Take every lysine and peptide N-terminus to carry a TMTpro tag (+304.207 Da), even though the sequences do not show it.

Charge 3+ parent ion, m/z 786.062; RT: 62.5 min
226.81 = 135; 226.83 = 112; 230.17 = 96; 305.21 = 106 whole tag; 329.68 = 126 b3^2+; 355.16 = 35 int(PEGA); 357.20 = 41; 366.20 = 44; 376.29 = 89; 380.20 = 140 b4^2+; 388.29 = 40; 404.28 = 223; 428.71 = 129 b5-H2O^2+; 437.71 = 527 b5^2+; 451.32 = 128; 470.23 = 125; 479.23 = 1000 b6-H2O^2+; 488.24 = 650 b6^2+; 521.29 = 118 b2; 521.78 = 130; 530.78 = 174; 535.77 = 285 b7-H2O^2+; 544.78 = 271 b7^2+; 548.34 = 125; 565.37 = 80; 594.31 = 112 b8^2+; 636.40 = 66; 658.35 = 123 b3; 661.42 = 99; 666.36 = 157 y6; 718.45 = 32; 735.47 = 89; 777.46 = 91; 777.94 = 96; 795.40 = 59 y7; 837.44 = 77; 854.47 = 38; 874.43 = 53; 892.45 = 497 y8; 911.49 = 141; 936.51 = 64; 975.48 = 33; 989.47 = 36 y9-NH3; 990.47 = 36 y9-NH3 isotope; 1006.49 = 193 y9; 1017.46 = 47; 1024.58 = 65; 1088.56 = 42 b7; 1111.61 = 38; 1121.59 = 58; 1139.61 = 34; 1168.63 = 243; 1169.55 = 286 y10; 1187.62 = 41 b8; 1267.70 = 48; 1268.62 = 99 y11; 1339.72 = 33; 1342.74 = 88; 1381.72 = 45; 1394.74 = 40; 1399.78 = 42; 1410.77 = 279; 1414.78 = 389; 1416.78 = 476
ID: SEHTDTLVYNPEGALSYR
Assignment confidence: secure, 99%
Competing matches: none close
PTMs: only the fixed ones; Molecular formula: C97[13C]7H159N25[15N]2O35; Explained intensity: 54%; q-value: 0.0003; Observed mass: 2355.164 Da; Residues the ladder does not order: S1-E2, G13-R18

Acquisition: Protein digestion was performed with trypsin. For these measurements the instrument was Orbitrap Fusion Lumos.